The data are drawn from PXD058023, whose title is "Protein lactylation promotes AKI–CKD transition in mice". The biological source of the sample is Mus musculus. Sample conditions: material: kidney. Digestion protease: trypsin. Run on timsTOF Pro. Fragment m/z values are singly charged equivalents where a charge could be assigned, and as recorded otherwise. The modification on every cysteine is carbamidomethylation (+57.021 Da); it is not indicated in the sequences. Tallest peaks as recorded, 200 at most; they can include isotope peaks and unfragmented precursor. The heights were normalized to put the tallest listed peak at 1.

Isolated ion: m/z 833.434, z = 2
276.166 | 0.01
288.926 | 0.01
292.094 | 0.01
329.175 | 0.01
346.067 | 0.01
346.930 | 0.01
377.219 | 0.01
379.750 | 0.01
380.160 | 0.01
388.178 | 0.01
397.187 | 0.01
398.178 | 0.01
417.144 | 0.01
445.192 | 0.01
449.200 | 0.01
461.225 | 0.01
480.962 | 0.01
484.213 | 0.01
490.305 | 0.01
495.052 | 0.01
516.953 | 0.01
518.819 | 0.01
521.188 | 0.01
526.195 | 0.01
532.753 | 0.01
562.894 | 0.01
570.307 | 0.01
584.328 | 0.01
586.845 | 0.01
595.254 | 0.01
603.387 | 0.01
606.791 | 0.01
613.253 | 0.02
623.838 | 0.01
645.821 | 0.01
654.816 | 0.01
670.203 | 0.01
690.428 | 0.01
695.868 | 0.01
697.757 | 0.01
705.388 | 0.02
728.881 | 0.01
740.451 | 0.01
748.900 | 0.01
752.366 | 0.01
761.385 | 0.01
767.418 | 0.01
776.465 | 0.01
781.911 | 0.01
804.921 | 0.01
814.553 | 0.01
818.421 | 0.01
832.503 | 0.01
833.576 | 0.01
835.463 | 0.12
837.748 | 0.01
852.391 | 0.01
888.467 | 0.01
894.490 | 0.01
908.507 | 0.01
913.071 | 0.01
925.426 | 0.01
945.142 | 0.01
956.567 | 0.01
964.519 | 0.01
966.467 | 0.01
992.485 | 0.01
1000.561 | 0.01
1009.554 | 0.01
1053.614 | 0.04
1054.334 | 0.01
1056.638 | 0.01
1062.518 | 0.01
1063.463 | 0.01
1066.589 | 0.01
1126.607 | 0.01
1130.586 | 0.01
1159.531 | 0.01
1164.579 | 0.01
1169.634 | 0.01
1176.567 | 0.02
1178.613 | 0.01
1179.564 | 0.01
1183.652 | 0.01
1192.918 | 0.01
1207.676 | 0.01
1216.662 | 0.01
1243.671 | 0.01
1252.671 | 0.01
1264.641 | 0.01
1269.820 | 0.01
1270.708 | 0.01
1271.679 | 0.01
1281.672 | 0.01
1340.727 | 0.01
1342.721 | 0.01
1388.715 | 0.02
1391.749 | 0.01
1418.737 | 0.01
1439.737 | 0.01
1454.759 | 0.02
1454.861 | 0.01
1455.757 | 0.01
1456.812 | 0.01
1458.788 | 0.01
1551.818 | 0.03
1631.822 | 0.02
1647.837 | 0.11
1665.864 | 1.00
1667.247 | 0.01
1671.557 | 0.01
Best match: NPNASEP(+15.99)K(+72.02)HLLVMK
Chance of being right: 0.35
Other candidates: other (0.65)
Interpreted peaks: precursor+ = 1665.864 | y8+ = 1053.614 | y13+ = 1551.818 | b12+ = 1388.715 | y12+ = 1454.759 | b10+ = 1176.567 | b6+ = 613.253 | y3+ = 377.219 | y6+ = 740.451 | y11+ = 1340.727 | b10-NH3+ = 1159.531 | b4+ = 397.187 | b6-H2O+ = 595.254 | y13-H2O++ = 767.418 | y5+ = 603.387 | b5+ = 484.213 | y12+ isotope = 1455.757 | y4+ = 490.305 | b4-NH3+ = 380.160 | y10-NH3+ = 1252.671 | b9+ = 1063.463